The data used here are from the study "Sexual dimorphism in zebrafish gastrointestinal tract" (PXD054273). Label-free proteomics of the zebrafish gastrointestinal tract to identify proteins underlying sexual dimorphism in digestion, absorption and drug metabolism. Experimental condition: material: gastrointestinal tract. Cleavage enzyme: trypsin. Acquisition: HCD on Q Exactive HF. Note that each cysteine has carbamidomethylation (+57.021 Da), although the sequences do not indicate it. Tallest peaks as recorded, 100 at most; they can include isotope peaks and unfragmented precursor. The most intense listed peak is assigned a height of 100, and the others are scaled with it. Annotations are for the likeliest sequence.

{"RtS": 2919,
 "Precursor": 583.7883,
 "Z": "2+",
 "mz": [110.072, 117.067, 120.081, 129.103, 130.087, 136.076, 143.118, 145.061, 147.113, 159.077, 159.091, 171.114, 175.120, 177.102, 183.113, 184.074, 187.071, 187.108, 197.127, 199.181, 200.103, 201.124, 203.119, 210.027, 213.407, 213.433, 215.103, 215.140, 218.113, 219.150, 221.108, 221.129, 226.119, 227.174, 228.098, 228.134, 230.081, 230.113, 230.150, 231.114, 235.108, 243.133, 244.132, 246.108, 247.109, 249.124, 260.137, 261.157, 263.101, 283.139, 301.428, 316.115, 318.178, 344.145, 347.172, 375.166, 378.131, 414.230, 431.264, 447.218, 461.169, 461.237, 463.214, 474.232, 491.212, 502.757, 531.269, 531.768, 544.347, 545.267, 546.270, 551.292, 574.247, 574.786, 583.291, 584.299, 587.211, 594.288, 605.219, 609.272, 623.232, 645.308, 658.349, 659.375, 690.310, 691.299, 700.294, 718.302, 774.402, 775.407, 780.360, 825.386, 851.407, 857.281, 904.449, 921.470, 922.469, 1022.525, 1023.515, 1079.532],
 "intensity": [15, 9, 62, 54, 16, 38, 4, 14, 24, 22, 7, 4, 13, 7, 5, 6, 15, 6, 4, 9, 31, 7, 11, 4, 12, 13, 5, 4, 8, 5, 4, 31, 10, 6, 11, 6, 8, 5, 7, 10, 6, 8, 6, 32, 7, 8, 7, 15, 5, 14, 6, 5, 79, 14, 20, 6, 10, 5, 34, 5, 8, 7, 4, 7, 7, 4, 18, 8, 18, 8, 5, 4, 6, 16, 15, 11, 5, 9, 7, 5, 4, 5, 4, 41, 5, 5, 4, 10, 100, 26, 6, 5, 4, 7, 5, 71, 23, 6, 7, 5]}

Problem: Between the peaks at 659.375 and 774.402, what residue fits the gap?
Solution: A residue mass of 115.027, that of aspartate (D), matches the observed gap of 115.027.

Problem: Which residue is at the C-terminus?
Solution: Lysine [K].

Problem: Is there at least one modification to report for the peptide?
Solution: The answer is no.

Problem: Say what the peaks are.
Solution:
147.113	y1 +K
261.157	y2 +N
318.178	y3 +G
431.264	y4 +I
544.347	y5 +L
659.375	y6 +D
774.402	y7 +D
921.470	y8 +F
461.237	y8^2+
1022.525	y9 +T
1079.532	y10 +G
145.061	b2 +SG
246.108	b3 +T
623.232	b6 +FDD
129.103	y1-H2O
130.087	y1-NH3
244.132	y2-NH3
904.449	y8-NH3
502.757	y9-H2O^2+
531.269	y10-H2O^2+
228.098	b3-H2O
375.166	b4-H2O
605.219	b6-H2O
718.302	b7-H2O
117.067	a2
218.113	a3
574.786	parent-H2O^2+
143.118	internal-IG-CO
159.077	internal-GT
171.114	internal-IG
199.181	internal-LI-CO
221.129	internal-TF-CO
227.174	internal-LI
231.114	internal-TF-H2O
235.108	internal-FD-CO
249.124	internal-TF
263.101	internal-FD
344.145	internal-DDL
378.131	internal-FDD
491.212	internal-FDDL
120.081	Imm-F
531.768	y10-H2O^2+ M+1
775.407	y7 M+1
922.469	y8 M+1

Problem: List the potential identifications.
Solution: SGTFDDLIGNK (0.99)